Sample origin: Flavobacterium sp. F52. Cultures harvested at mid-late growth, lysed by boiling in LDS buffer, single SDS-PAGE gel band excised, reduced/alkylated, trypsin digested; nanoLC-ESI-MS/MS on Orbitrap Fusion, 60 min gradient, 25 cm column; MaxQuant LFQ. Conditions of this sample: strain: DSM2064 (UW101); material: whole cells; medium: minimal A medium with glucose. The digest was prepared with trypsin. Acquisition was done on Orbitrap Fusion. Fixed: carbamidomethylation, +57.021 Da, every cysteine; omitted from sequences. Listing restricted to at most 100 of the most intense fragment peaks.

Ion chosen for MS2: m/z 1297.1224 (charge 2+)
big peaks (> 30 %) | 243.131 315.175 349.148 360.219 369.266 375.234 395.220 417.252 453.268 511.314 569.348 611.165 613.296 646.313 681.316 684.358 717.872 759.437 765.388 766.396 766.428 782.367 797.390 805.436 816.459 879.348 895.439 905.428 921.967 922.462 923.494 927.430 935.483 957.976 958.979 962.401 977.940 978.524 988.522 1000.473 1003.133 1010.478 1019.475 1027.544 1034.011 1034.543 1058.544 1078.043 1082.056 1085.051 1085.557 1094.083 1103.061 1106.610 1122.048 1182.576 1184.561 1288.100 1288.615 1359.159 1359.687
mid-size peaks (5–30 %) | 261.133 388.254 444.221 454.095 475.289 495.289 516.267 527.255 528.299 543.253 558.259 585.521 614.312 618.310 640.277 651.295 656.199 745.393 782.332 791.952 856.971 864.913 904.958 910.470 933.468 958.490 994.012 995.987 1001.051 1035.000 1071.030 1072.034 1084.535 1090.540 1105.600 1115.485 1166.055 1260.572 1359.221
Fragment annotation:
y6: 681.32
y7: 782.37
y8: 895.44
y9: 1010.48
y11: 1182.58
b7-H2O: 646.31
b8-H2O: 745.39
precursor-H2O^2: 1288.10
precursor-NH3^2: 1288.62
Suggested sequence: LTGGSFTVDMTSLTATDLTGEYQGK (uncertain, 60%); something unlisted (uncertain, 40%)